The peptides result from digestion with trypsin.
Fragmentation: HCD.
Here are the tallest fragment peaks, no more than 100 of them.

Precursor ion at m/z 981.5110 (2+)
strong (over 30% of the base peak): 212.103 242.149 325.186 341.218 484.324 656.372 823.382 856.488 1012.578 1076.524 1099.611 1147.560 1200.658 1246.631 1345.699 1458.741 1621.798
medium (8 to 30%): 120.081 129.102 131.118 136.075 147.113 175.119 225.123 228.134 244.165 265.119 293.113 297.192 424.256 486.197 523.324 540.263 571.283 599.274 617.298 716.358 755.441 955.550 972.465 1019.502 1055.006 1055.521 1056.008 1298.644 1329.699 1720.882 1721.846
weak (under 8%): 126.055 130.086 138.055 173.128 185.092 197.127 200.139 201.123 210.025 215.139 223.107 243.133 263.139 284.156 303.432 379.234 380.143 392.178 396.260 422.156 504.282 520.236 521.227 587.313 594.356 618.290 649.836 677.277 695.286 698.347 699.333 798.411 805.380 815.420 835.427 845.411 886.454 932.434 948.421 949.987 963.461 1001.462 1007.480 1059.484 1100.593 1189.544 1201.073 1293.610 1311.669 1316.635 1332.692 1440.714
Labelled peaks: y1 at 175.12; y4 at 484.32; y6 at 656.37; y7 at 755.44; y8 at 856.49; y9 at 955.55; y10 at 1012.58; y11 at 1099.61; y12 at 1200.66; y13 at 1329.70; y14 at 1458.74; y15 at 1621.80; y16 at 1720.88; b2 at 242.15; b3 at 341.22; b4 at 504.28; b2-NH3 at 225.12; b7-H2O at 845.41; b8-H2O at 932.43; internal VT-CO at 173.13; internal PV at 197.13; internal QV-CO at 200.14; internal VT at 201.12; internal QV at 228.13; internal VY at 263.14; internal YE-CO at 265.12; internal YE at 293.11; internal YEE at 422.16; internal QVYE at 520.24; internal VYEE at 521.23; immonium Y at 136.08
Possible sequences: {"IQVYEETSGVTVGDPVLR": "99%"}
Matched intensity: 45%
Cleavages seen: 13 of 17
Protein: H(+)-transporting two-sector ATPase (VHAA, A0A2B4RHG2)
Residues: 65-82
Measured neutral mass: 1961.007 Da
Residues whose order the peaks leave open: I1-Q2, G13-D14, P15-L17